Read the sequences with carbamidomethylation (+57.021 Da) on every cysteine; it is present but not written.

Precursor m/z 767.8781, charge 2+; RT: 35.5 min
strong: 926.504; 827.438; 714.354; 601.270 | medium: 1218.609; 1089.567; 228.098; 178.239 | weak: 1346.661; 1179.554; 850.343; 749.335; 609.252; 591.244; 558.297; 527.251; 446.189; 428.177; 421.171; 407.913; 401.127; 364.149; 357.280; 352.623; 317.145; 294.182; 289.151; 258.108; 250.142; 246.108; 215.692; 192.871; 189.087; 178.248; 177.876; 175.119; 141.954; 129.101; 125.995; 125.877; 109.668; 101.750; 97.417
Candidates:
- STGAEYVILGH(+15.99)SER | 70%
Precursor neutral mass: 1533.742 Da
Fragment assignments:
y1	175.12
b2	189.09
b3-H2O	228.10
b3	246.11
internal GAE	258.11
a4	289.15
b4	317.15
internal AEY	364.15
internal GAEY	421.17
b5-H2O	428.18
b5	446.19
b6-H2O	591.24
y5	601.27
b6	609.25
y6	714.35
y7	827.44
y8	926.50
y9	1089.57
y10	1218.61
y12	1346.66

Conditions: Taxon: Prevotella intermedia ATCC 25611 = DSM 20706. Sample conditions: strain: ATCC 25611. The protease here was trypsin. Spectra were recorded on Orbitrap Fusion Lumos using HCD fragmentation.